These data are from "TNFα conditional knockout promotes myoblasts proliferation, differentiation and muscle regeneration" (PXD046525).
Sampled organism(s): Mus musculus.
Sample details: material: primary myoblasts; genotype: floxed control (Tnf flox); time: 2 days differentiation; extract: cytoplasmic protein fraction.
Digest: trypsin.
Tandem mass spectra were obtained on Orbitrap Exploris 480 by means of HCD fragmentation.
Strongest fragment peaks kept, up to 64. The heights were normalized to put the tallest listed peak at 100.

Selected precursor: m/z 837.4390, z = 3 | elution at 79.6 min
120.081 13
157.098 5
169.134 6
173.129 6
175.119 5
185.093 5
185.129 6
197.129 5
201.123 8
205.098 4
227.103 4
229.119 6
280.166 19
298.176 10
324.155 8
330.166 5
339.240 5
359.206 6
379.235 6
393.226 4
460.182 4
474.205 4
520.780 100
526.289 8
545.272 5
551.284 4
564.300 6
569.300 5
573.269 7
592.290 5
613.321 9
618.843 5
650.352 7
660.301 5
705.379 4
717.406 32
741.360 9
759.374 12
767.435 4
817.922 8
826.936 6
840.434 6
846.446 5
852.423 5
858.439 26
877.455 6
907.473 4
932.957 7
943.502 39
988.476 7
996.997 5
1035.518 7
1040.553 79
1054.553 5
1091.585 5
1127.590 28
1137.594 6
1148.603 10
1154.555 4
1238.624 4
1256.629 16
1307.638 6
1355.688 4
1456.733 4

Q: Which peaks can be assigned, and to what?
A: 175.119 (y1), 393.226 (y3), 717.406 (y7), 359.206 (y7++), 846.446 (y8), 943.502 (y9), 1040.553 (y10), 520.780 (y10++), 1127.590 (y11), 564.300 (y11++), 1256.629 (y12), 1355.688 (y13), 1456.733 (y14), 826.936 (y16++), 185.129 (b2), 474.205 (b4), 573.269 (b5), 660.301 (b6), 759.374 (b7), 858.439 (b8), 1054.553 (b10), 1238.624 (y12-H2O), 817.922 (y16-H2O++), 741.360 (b7-H2O), 840.434 (b8-H2O), 1137.594 (b11-H2O), 545.272 (a5), 157.098 (int SP-CO), 169.134 (int VP-CO), 173.129 (int VT-CO), 185.093 (int SP), 197.129 (int VP), 201.123 (int VT), 227.103 (int PE), 229.119 (int VE), 280.166 (int PVT-H2O), 298.176 (int PVT), 324.155 (int PPE), 330.166 (int TVE), 526.289 (int PVTVE), 551.284 (int PEPGAV), 613.321 (int PVTVES), 120.081 (imm. F)

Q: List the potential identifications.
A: LAEC[Carbamidomethyl]VSVVPVTVESPPEPGAVAFR [99%]

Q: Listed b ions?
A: b2, b4, b5, b6, b7, b8 and b10.

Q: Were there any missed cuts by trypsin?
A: No site was missed.